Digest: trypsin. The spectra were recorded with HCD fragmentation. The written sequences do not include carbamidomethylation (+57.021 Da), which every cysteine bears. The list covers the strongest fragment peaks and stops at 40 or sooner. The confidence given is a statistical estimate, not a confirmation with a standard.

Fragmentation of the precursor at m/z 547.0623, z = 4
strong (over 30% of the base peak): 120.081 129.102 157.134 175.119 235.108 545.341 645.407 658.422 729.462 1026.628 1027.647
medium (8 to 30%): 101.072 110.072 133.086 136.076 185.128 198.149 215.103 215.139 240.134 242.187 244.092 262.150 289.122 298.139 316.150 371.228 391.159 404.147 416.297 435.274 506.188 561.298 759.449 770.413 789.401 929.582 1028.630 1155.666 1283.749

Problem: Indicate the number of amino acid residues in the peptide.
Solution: A total of 19 residues.

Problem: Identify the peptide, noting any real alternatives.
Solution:
1. IADFQDVLKEPSIALEKLR, probability 0.99

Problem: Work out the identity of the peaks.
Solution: 101.07 is Imm-Q | 120.08 is Imm-F | 157.13 is a2 | 175.12 is y1 | 185.13 is b2 | 215.10 is int(DV) | 242.19 is int(LK) | 244.09 is int(QD) | 371.23 is int(LKE) | 391.16 is int(DFQ) | 416.30 is y3 | 506.19 is int(DFQD) | 545.34 is y4 | 658.42 is y5 | 729.46 is y6 | 929.58 is y8 | 1026.63 is y9 | 1155.67 is y10

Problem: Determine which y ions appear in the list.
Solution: y1, y3, y4, y5, y6, y8, y9 and y10.